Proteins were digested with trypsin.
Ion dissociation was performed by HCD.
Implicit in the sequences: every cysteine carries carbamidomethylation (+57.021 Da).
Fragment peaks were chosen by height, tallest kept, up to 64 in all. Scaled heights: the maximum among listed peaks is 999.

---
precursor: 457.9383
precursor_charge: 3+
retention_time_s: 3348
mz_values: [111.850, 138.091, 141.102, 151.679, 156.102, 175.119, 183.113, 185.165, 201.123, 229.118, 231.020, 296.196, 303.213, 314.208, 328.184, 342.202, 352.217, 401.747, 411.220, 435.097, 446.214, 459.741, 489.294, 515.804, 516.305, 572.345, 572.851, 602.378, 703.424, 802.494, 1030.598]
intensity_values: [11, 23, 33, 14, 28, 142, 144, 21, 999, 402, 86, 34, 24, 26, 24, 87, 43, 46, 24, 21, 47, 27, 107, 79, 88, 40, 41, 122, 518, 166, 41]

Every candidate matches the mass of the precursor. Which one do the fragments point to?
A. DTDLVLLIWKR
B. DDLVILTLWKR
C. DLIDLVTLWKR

DLIDLVTLWKR, choice C. How many b and y ions match? 4 for A, 6 for B and 13 for C.

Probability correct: 0.99
Annotation: 175.119 is y1, 201.123 is a2, 229.118 is b2, 303.213 is y2, 314.208 is a3, 328.184 is int. DLV, 342.202 is b3, 352.217 is y5(2+), 401.747 is y6(2+), 489.294 is y3, 515.804 is y8(2+), 516.305 is y8(2+)+i, 572.345 is y9(2+), 572.851 is y9(2+)+i, 602.378 is y4, 703.424 is y5, 802.494 is y6, 1030.598 is y8